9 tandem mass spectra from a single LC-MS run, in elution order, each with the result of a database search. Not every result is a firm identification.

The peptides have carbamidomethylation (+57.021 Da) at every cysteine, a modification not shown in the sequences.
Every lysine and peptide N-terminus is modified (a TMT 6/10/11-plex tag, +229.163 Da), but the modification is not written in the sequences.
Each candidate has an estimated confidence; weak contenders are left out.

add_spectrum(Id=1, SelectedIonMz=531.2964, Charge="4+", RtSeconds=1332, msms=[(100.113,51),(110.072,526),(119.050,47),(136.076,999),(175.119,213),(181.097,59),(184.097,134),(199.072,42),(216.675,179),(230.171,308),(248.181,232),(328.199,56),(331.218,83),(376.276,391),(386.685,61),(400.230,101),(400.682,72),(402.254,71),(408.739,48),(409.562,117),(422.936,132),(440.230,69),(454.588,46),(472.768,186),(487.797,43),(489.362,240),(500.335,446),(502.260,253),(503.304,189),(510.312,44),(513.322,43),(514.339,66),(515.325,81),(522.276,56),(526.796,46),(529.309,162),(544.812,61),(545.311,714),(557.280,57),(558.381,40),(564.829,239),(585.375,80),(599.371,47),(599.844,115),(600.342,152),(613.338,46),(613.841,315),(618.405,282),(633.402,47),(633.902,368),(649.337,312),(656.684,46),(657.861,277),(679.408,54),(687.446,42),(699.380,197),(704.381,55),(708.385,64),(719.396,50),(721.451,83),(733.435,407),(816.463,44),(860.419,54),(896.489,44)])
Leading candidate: KQCVDHYN(+0.98)EIK
Chance of being right: 0.99
Competing matches: none
Chemical formula: C85[13C]12H155N20[15N]3O27S | Intensity explained: 46% | Bond coverage: 7 of 10 | Observed mass: 2121.156 Da | Stretches of unproven order: K1-V4
Peaks accounted for:
- 136.076: immonium Y
- 545.311: b5 2+
- 110.072: immonium H
- 733.435: y4
- 376.276: y1
- 613.841: b6 2+
- 230.171: cleaved tag
- 618.405: y3
- 502.260: b8 3+
- 489.362: y2
- 409.562: b6 3+
- 526.796: prec-H2O 4+
- 896.489: y5
- 487.797: b4 2+

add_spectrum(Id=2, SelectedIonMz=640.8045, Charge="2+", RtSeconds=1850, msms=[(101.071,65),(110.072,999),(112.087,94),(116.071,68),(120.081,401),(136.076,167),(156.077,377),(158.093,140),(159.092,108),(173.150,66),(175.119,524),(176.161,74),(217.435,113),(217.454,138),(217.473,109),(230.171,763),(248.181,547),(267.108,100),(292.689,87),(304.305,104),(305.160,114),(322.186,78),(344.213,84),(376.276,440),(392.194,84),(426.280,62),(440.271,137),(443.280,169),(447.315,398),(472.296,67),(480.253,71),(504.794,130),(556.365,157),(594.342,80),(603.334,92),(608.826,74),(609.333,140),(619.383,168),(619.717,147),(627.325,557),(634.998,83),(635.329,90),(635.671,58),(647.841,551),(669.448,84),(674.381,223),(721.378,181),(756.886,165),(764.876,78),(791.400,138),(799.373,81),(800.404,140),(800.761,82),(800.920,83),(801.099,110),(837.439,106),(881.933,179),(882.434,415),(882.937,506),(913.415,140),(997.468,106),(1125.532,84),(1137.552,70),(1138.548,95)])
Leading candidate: LEMAYCQH
Chance of being right: 0.75
Competing matches: none
Observed mass: 1279.594 Da
Peaks accounted for:
- 110.072: immonium H
- 230.171: cleaved tag
- 156.077: y1
- 674.381: b4
- 136.076: immonium Y
- 997.468: b6
- 837.439: b5
- 267.108: y2-NH3
- 603.334: b3
- 1125.532: b7
- 472.296: b2
- 101.071: immonium Q

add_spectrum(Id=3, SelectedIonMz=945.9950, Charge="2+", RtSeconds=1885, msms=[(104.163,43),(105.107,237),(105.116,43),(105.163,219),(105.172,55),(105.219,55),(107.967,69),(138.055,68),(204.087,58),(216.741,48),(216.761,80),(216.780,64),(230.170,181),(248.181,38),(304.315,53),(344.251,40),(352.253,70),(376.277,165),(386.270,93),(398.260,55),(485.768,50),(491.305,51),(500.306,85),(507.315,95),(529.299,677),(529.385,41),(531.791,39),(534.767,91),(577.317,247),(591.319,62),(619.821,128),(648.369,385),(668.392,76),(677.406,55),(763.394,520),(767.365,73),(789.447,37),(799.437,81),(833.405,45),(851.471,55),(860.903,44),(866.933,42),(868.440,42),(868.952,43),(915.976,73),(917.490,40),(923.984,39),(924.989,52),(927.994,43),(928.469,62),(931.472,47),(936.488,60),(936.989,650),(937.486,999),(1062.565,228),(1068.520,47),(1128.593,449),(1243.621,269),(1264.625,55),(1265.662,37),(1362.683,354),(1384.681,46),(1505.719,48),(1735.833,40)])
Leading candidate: none found
Observed mass: 1889.975 Da

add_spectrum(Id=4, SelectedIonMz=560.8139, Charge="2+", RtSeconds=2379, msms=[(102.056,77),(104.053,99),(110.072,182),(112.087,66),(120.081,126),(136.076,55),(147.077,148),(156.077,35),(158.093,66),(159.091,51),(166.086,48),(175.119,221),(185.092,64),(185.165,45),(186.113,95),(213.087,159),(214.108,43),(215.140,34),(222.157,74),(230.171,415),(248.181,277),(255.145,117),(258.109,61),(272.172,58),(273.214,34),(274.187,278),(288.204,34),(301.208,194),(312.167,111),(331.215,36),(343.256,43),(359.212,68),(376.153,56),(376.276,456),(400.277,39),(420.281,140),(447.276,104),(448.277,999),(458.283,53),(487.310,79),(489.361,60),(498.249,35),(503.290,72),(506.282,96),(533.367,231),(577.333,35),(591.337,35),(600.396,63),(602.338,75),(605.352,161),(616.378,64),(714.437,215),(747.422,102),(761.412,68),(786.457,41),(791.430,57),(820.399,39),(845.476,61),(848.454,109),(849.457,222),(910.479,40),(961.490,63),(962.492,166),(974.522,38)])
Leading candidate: EFVWGPR at M+1
Chance of being right: 0.99
Competing matches: none
Chemical formula: C51[13C]4H79N12[15N]O12 | Intensity explained: 29% | Bond coverage: 6 of 6 | Protein match: Opioid growth factor receptor (Ogfr, Q9QXY4) | Protein positions: 273-279 | Observed mass: 1119.613 Da (M+1 peak) | Stretches of unproven order: none
Peaks accounted for:
- 230.171: cleaved tag
- 849.457: b5 isotope
- 175.119: y1
- 605.352: b3
- 120.081: immonium F
- 255.145: y2-NH3
- 312.167: y3-NH3
- 848.454: b5
- 506.282: b2
- 102.056: immonium E
- 761.412: y6
- 359.212: b1
- 158.093: y1-NH3
- 112.087: immonium R-NH3
- 272.172: y2
- 791.430: b4
- 159.091: immonium W
- 331.215: a1
- 498.249: y4-NH3

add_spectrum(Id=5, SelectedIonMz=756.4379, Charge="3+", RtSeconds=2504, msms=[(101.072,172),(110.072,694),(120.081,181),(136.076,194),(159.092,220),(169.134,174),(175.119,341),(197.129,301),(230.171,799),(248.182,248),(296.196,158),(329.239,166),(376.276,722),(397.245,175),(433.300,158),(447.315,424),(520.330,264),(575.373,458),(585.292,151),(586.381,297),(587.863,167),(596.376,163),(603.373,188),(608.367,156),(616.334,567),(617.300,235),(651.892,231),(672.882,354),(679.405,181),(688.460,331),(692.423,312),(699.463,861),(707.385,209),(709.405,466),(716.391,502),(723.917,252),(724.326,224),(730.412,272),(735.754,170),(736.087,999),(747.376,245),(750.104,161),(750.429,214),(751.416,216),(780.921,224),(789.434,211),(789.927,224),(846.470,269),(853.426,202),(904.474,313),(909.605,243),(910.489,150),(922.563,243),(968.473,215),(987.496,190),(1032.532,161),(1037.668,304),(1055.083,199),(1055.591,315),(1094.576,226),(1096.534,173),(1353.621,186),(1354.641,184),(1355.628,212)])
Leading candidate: EKQEEELSFLQAK at M+1
Chance of being right: 0.99
Competing matches: none
Chemical formula: C93[13C]12H171N20[15N]3O31 | Intensity explained: 34% | Bond coverage: 7 of 12 | Protein match: Periplakin (Ppl, A6K4P2) | Protein positions: 1083-1095 | Observed mass: 2266.292 Da (M+1 peak) | Stretches of unproven order: E1-E6
Peaks accounted for:
- 230.171: cleaved tag
- 376.276: y1
- 616.334: b6 2+
- 716.391: b8 2+
- 575.373: y3
- 447.315: y2
- 672.882: b7 2+
- 688.460: y4
- 846.470: b10 2+
- 922.563: y6
- 789.927: b9 2+
- 780.921: b9-H2O 2+
- 750.429: prec-NH3 3+
- 707.385: b8-H2O 2+
- 120.081: immonium F
- 101.072: immonium Q
- 750.104: prec-H2O 3+
- 910.489: b11 2+

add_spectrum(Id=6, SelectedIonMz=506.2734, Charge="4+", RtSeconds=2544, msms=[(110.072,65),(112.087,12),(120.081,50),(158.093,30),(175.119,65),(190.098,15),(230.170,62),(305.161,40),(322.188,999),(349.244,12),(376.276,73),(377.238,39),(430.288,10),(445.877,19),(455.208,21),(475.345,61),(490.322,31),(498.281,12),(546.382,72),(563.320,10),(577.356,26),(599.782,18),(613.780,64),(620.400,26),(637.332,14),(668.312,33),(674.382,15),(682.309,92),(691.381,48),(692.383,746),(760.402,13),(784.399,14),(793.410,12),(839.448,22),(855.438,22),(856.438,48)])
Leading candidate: SLTNDWEEHLAVK with a sodium ion in place of a proton (+21.982 Da); the site is not settled
Chance of being right: 0.40
Competing matches: none
Observed mass: 2021.064 Da
Peaks accounted for:
- 682.309: b9 2+
- 376.276: y1
- 546.382: y3
- 110.072: immonium H
- 230.170: cleaved tag
- 475.345: y2
- 760.402: b5
- 430.288: b2

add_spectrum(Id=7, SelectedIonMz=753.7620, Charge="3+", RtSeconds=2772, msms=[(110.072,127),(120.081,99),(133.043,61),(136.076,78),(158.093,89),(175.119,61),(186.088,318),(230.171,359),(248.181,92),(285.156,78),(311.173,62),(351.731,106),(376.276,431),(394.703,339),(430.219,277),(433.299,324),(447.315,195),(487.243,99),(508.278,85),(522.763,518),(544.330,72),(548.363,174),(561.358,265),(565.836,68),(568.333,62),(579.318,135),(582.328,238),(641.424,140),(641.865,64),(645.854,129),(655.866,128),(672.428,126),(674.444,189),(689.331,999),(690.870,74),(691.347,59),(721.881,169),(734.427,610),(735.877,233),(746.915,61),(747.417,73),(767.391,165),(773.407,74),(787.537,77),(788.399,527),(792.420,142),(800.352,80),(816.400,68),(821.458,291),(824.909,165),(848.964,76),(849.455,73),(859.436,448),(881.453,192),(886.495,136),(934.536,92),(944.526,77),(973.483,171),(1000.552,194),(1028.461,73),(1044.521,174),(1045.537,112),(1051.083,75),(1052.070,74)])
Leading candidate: KDGQFEFCLLQGK at M+2
Chance of being right: 0.99
Competing matches: none
Chemical formula: C94[13C]12H168N21[15N]3O27S | Intensity explained: 25% | Bond coverage: 8 of 12 | Protein match: Gasdermin E (Gsdme, F1MAG0) | Protein positions: 228-240 | Observed mass: 2258.264 Da (M+2 peak) | Stretches of unproven order: K1-D2, G3-E6
Peaks accounted for:
- 376.276: y1
- 230.171: cleaved tag
- 433.299: y2
- 561.358: y3
- 582.328: b6 2+
- 735.877: b8 2+
- 674.444: y4
- 792.420: b9 2+
- 655.866: b7 2+
- 351.731: b2 2+
- 120.081: immonium F
- 787.537: y5
- 848.964: b10 2+
- 747.417: prec-NH3 3+
- 544.330: y3-NH3
- 133.043: immonium C(cam)

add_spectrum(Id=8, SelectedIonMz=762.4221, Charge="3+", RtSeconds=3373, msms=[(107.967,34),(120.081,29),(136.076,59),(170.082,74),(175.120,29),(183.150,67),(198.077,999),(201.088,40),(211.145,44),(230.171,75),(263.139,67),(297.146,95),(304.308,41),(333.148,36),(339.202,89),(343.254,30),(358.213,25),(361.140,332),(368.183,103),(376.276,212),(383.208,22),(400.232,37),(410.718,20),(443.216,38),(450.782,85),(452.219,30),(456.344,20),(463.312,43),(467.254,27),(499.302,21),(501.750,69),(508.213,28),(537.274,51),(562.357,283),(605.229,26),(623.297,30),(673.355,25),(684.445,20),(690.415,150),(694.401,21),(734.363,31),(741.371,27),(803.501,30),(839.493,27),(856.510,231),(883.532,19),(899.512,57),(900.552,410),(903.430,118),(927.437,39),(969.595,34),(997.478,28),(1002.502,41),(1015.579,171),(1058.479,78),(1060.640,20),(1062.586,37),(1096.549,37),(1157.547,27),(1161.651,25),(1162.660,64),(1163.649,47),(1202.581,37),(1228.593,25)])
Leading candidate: EAGADTEVAELLPFLVPGAR at M+1
Chance of being right: 0.90
Competing matches: none
Chemical formula: C100[13C]4H167N24[15N]O32 | Intensity explained: 13% | Bond coverage: 8 of 19 | Protein match: Protein HGH1 homolog (Hgh1, Q6AY79) | Protein positions: 20-39 | Observed mass: 2284.244 Da (M+1 peak) | Stretches of unproven order: E1-E7, A9-E10, P13-L15, P17-A19
Peaks accounted for:
- 856.510: y8
- 903.430: b7
- 230.171: cleaved tag
- 1002.502: b8
- 400.232: y4
- 1202.581: b10
- 969.595: y9
- 120.081: immonium F
- 175.120: y1
- 383.208: y4-NH3
- 499.302: y5

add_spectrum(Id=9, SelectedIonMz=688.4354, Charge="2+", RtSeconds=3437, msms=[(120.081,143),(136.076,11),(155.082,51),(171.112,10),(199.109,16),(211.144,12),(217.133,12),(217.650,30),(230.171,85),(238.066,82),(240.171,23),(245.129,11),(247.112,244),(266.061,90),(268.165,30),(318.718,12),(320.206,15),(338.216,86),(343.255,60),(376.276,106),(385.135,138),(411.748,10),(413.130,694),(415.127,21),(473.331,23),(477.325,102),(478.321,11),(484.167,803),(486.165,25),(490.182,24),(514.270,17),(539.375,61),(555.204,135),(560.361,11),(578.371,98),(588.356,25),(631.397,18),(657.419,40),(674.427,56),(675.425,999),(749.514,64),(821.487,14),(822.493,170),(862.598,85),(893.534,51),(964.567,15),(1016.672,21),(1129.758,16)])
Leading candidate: IPVPILPGLPM
Chance of being right: 0.80
Competing matches: none
Observed mass: 1374.856 Da
Peaks accounted for:
- 247.112: y2
- 862.598: b6
- 230.171: cleaved tag
- 749.514: b5
- 539.375: b3
- 343.255: b1
- 1016.672: b8
- 514.270: y5
- 1129.758: b9

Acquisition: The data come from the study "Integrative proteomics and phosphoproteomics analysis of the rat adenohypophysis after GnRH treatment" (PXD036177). The sample was taken from Rattus norvegicus. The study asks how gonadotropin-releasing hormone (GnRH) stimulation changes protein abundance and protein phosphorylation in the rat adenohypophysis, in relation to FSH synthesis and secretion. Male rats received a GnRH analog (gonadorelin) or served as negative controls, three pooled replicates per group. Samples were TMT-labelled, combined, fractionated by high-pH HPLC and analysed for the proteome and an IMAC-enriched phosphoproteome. The sample: material: adenohypophysis; multiplexed conditions: negative control and GnRH (gonadorelin) treated. The protease used was trypsin. The peptide ions were fragmented by HCD; the mass spectrometer was Q Exactive HF.